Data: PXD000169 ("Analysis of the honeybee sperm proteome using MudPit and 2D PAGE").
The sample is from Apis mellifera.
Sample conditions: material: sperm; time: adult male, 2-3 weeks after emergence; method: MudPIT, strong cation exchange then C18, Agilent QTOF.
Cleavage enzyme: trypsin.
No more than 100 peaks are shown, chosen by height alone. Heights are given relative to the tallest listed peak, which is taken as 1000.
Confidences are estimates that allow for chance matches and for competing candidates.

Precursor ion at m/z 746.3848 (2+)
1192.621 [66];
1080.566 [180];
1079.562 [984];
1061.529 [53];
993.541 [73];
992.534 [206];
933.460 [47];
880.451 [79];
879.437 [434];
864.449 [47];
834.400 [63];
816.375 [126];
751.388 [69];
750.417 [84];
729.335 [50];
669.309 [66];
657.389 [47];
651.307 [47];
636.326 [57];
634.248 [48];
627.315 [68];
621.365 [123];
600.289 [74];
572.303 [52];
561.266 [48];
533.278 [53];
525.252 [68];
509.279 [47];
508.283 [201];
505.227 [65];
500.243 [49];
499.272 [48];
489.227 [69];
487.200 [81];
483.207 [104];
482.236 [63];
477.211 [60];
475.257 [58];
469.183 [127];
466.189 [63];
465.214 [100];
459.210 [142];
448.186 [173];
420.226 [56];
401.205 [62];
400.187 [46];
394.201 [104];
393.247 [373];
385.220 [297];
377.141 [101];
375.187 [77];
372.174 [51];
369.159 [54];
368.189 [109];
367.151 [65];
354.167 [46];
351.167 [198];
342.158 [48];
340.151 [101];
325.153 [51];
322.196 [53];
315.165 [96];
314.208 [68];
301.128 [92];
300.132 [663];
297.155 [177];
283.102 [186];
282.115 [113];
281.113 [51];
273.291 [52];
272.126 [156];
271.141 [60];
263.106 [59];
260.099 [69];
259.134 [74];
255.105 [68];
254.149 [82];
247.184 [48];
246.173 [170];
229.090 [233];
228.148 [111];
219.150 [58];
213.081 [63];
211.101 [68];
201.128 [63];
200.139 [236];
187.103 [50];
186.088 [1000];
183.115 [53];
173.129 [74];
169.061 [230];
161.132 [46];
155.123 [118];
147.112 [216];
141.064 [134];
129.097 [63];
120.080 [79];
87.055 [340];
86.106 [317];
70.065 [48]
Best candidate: ANNLSIEELDFVK [99%]
Formula: C66H106N16O23 | Theoretical neutral mass: 1490.7617 Da | Matched intensity: 59% | Backbone bonds with an ion: 11 of 12 | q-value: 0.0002
Fragment annotation: 147.112: y1+; 246.173: y2+; 393.247: y3+; 508.283: y4+; 621.365: y5+; 750.417: y6+; 879.437: y7+; 992.534: y8+; 1079.562: y9+; 1192.621: y10+; 186.088: b2+; 300.132: b3+; 500.243: b5+; 1061.529: y9-H2O+; 169.061: b2-NH3+; 282.115: b3-H2O+; 283.102: b3-NH3+; 482.236: b5-H2O+; 483.207: b5-NH3+; 272.126: a3+; 229.090: int(NN); 263.106: int(DF); 297.155: int(NLS-H2O); 314.208: int(LSI); 315.165: int(NLS); 354.167: int(IEE-H2O); 372.174: int(IEE); 459.210: int(SIEE); 475.257: int(LDFV); 487.200: int(EELD); 505.227: int(ELDF); 87.055: Imm-N; 120.080: Imm-F; 509.279: y4+ 13C; 880.451: y7+ 13C; 993.541: y8+ 13C; 1080.566: y9+ 13C